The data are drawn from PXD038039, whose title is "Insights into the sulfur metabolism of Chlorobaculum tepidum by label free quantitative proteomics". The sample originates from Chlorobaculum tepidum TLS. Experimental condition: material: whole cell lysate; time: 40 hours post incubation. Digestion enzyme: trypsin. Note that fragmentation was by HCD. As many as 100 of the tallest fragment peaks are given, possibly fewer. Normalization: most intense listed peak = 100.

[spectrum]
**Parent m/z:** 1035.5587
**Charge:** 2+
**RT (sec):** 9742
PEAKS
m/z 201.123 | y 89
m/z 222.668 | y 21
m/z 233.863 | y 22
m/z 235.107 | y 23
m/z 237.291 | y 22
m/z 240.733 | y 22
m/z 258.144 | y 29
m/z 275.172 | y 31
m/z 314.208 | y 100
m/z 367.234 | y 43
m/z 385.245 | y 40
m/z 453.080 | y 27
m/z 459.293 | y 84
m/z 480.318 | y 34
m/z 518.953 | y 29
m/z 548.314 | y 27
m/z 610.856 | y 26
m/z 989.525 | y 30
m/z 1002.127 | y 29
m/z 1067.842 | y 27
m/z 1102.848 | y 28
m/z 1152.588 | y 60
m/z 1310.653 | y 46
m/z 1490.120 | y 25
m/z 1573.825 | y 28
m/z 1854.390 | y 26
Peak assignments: y2 275.172, y4 459.293, y9 989.525, y10 1152.588, y12 1310.653, b2 201.123, b3 314.208, y2-NH3 258.144, b5-H2O 480.318, internal AY 235.107
Suggested sequence: SILIAYVSAYENTSVLAQK
Certainty: 85%
Next best: SILAIYVSAYENTSVLAQK, probability 5%
PTMs: none
Theoretical neutral mass: 2069.1045 Da
Matched intensity: 54%
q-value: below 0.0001
Protein's organism: Chlorobaculum tepidum
Neutral mass: 2069.103 Da
Residues the ladder does not order: S1-I2, I4-V7, S8-A9, E11-V15, L16-A17, Q18-K19